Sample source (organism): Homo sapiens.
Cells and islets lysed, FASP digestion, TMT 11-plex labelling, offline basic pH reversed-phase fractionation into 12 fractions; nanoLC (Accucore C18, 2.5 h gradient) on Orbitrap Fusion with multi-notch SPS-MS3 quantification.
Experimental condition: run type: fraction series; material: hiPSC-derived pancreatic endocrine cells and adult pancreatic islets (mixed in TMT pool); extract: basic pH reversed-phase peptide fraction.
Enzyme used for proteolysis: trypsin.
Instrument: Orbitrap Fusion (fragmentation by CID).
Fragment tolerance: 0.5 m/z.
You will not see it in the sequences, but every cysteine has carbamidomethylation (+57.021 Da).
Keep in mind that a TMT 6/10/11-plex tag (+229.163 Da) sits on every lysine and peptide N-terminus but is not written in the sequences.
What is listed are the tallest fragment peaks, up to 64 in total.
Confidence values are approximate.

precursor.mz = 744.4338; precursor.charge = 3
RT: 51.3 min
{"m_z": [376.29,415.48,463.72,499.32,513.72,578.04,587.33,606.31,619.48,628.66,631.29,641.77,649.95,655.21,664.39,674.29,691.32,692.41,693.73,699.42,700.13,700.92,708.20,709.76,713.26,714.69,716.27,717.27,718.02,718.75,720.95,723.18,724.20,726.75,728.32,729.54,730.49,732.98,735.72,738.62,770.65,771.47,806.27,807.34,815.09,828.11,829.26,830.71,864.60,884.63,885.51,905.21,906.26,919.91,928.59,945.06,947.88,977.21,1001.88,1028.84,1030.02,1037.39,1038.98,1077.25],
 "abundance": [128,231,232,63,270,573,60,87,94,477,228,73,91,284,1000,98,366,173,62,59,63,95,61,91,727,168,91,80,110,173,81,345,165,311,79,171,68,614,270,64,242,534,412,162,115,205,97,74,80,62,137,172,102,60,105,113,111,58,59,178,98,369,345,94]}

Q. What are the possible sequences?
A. LKEPVETAVDNNSK
Match confidence: high

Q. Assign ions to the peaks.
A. 376.29 y1; 691.32 y4; 806.27 y5; 905.21 y6; 945.06 y13(2+); 415.48 b3(2+); 463.72 b4(2+); 578.04 b6(2+); 628.66 b7(2+); 664.39 b8(2+); 713.26 b9(2+); 828.11 b11(2+); 928.59 b13(2+); 674.29 y4-NH3; 738.62 p-H2O(3+); 692.41 y4 M+1; 807.34 y5 M+1; 906.26 y6 M+1

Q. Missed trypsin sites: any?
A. Missed cleavages: 1; C-terminal to K2.

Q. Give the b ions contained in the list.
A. b3, b4, b6, b7, b8, b9, b11 and b13.

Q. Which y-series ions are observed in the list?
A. y1, y4, y5, y6 and y13.

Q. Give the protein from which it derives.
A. Anamorsin (CIAPIN1, Q6FI81), residues 95 to 108.